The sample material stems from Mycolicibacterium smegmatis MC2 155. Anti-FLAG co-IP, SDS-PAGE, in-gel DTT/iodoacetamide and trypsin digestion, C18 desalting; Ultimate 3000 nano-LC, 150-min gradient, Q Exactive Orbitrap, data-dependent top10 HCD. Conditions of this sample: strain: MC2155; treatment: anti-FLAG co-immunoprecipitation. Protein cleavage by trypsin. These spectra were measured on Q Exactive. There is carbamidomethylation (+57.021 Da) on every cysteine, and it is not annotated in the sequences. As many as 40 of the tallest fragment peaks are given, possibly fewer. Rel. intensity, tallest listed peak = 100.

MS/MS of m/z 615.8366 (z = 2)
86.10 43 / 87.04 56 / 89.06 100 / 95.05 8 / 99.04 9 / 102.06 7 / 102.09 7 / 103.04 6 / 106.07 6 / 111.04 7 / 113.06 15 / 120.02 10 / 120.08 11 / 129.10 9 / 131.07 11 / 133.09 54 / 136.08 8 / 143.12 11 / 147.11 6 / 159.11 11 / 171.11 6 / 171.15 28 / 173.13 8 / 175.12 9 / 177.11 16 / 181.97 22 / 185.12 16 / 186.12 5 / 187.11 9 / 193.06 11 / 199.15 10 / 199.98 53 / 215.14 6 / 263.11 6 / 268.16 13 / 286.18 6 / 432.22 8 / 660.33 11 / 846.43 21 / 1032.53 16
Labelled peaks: y1 +R (175.12), y4 +EAG (432.22), y6 +ID (660.33), y8 +SV (846.43), y10 +SV (1032.53), b2 +VV (199.15), b3 +S (286.18), b3-18 (268.16), a2 (171.15), immonium L/I (86.10), immonium E (102.06)
Rank 1: VVSVSVIDEAGR (99%)
Mass error: -2.4 ppm
Explained intensity: 26%
Backbone bonds with an ion: 6 of 11